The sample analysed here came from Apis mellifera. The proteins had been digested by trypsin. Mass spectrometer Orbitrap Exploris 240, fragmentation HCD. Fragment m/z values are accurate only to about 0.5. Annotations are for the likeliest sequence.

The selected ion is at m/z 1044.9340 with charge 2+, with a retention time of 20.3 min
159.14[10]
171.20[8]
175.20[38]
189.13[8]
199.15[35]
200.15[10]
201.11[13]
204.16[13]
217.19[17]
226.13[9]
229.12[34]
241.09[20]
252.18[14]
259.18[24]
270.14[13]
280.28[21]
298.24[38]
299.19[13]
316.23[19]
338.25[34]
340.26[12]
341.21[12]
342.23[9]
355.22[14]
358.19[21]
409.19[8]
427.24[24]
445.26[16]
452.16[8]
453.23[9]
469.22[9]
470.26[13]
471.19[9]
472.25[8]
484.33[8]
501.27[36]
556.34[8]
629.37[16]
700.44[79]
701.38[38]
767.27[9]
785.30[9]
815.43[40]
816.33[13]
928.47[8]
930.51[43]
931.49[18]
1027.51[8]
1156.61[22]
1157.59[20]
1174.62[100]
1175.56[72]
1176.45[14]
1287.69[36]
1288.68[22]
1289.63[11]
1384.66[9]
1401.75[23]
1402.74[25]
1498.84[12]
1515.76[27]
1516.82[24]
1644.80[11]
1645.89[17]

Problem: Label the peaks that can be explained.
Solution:
* 175.20 = y1
* 338.25 = y2
* 501.27 = y3
* 629.37 = y4
* 700.44 = y5
* 815.43 = y6
* 930.51 = y7
* 1174.62 = y9
* 1287.69 = y10
* 1401.75 = y11
* 1515.76 = y12
* 1644.80 = y13
* 217.19 = b2
* 316.23 = b3
* 445.26 = b4
* 484.33 = y3-NH3
* 1156.61 = y9-H2O
* 1384.66 = y11-NH3
* 199.15 = b2-H2O
* 298.24 = b3-H2O
* 427.24 = b4-H2O
* 556.34 = b5-H2O
* 785.30 = b7-NH3
* 189.13 = a2
* 1027.51 = b9-NH3 or y8-H2O
* 701.38 = y5+i
* 816.33 = y6+i
* 931.49 = y7+i
* 1157.59 = y9-H2O+i
* 1175.56 = y9+i
* 1288.68 = y10+i
* 1516.82 = y12+i

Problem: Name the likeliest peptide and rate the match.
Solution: {"ESVEENNIEDDDAQYYR": "very high, 99%"}

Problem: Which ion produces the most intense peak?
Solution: At m/z 1174.62 the ion is y9, which denotes the last 9 residues (EDDDAQYYR), charge 1+.